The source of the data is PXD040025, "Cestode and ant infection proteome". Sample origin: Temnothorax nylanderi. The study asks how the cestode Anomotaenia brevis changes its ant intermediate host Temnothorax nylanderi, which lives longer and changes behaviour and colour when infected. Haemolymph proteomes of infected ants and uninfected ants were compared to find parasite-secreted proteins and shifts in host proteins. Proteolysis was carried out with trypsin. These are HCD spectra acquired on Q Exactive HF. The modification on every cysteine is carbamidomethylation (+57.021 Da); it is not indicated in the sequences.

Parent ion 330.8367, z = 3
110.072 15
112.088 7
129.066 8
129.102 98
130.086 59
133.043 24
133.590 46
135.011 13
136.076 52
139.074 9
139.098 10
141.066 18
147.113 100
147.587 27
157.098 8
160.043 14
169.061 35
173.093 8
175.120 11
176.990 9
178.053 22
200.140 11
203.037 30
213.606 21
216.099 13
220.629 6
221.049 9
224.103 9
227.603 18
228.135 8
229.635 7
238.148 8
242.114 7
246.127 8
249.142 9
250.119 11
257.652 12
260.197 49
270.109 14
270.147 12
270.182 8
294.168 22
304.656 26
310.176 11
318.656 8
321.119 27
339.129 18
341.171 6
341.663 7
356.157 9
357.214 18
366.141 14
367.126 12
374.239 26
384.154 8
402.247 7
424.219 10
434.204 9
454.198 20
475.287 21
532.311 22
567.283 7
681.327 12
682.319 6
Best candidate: RHCLNYK [0.95]
Mods: only the fixed ones
Formula: C42H67N15O11S
Precursor error: +1.8 ppm
Cleavages seen: 5 of 6
Observed mass: 989.488 Da
Annotation: H immonium = 110.072 | R-17 immonium = 112.088 | y1-18 = 129.102 | y1-17 = 130.086 | C(cam) immonium = 133.043 | Y immonium = 136.076 | b2-17(2+) = 139.074 | y1 = 147.113 | b2(2+) = 147.587 | b3(2+) = 227.603 | b2 = 294.168 | y2 = 310.176 | y3 = 424.219 | b3 = 454.198 | b4 = 567.283 | b5 = 681.327